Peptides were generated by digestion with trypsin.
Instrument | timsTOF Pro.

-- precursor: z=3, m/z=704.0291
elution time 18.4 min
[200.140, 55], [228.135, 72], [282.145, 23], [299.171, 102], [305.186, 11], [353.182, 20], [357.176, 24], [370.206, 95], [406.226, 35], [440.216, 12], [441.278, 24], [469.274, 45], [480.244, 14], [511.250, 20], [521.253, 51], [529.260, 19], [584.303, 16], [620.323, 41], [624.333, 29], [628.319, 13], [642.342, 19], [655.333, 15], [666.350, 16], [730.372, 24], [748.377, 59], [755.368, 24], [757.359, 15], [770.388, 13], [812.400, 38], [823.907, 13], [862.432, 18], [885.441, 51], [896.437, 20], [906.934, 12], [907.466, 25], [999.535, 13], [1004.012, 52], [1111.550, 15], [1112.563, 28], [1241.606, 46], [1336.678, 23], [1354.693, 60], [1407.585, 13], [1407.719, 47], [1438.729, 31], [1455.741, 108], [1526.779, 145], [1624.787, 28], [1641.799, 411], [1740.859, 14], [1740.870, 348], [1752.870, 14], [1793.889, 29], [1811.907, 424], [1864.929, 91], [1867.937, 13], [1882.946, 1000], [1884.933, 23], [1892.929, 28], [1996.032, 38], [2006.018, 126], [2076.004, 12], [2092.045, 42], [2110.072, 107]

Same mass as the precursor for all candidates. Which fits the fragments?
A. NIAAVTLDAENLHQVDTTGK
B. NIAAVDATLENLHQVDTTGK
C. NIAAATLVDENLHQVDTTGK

NIAAVDATLENLHQVDTTGK (B).

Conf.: 99%
Labelled peaks: 305.186 = y3 +TGK; 406.226 = y4 +T; 521.253 = y5 +D; 620.323 = y6 +V; 748.377 = y7 +Q; 885.441 = y8 +H; 1241.606 = y11 +ENL; 1354.693 = y12 +L; 1455.741 = y13 +T; 1526.779 = y14 +A; 1641.799 = y15 +D; 1740.870 = y16 +V; 1811.907 = y17 +A; 1882.946 = y18 +A; 628.319 = y18^3; 1996.032 = y19 +I; 228.135 = b2 +NI; 299.171 = b3 +A; 370.206 = b4 +A; 469.274 = b5 +V; 584.303 = b6 +D; 655.333 = b7 +A; 1112.563 = b11; 730.372 = y7-18; 1336.678 = y12-18; 1438.729 = y13-17; 1624.787 = y15-17; 812.400 = y15-18^2; 862.432 = y16-17^2; 1793.889 = y17-18; 1864.929 = y18-18; 282.145 = b3-17; 353.182 = b4-17; 200.140 = a2; 441.278 = a5; 2110.072 = p; 357.176 = internal-LEN